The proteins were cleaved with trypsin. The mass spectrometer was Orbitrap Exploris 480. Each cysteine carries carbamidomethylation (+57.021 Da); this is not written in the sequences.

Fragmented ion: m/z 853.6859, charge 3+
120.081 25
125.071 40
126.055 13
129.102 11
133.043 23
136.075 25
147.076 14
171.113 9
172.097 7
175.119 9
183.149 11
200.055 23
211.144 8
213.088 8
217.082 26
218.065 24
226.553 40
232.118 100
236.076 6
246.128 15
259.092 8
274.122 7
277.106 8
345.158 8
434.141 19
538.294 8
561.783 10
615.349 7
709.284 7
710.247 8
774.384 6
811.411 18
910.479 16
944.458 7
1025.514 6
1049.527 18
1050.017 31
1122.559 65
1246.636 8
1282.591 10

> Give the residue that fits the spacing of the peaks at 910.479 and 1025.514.
The gap amounts to 115.035; the matching residue is aspartate (D) at residue mass 115.027.

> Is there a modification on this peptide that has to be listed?
The answer is no.

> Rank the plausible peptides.
CIACGFCYNMCPDVCITVYR
Conf.: very strong

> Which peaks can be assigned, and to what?
1122.559 is y9 | 136.075 is Imm-Y | 120.081 is Imm-F | 133.043 is a1 | 811.411 is y6 | 910.479 is y7 | 246.128 is a2 | 1282.591 is y10 | 561.783 is y9++ | 175.119 is y1 | 345.158 is b3 | 538.294 is y4 | 274.122 is b2 | 709.284 is b6 | 1025.514 is y8

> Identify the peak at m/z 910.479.
At m/z 910.479: y7, corresponding to the last 7 residues (VCITVYR), charge 1+.

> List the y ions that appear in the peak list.
y1, y4, y6, y7, y8, y9 and y10.

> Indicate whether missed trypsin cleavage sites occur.
No.

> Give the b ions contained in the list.
b2, b3 and b6.